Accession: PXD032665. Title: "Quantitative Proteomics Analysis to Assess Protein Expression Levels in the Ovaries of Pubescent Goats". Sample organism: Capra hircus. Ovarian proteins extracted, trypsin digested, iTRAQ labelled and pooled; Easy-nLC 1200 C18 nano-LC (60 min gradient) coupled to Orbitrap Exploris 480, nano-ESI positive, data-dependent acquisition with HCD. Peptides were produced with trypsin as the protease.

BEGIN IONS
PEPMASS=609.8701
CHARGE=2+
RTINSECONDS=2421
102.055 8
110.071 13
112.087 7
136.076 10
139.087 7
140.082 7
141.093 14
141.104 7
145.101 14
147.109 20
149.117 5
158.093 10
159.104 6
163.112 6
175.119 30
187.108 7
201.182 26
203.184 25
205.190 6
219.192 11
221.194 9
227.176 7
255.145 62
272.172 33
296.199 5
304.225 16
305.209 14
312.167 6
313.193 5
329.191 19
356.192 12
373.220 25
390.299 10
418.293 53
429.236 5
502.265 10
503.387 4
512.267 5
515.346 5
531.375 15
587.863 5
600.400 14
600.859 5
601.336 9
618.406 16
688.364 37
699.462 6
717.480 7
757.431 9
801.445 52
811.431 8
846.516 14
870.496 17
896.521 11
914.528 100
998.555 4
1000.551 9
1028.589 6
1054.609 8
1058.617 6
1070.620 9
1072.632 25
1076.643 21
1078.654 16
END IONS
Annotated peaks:
ion	m/z
y(1) +R	175.119
y(2) +P	272.172
y(3) +T	373.220
y(4) +E	502.265
y(5) +V	601.336
y(6) +S	688.364
y(7) +L	801.445
b(1) +(itraq8)-L	418.293
b(2) +L	531.375
b(3) +S	618.406
b(4) +V	717.480
b(5) +E	846.516
y(1)-NH3	158.093
y(2)-NH3	255.145
y(3)-NH3	356.192
b(3)-H2O	600.400
b(4)-H2O	699.462
a(1)	390.299
a(2)	503.387
precursor-H2O^2	600.859
internal SV	187.108
internal LSVE	429.236
Imm-E	102.055
Imm-R-NH3	112.087
Top candidate: (itraq8)-LLSVETPR, almost certain, 99%
Calculated monoisotopic mass: 1217.7286 Da; Intensity explained: 46%; Cleavages seen: 7 of 7; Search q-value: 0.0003; Neutral mass: 1217.726 Da; Residues the ladder does not order: none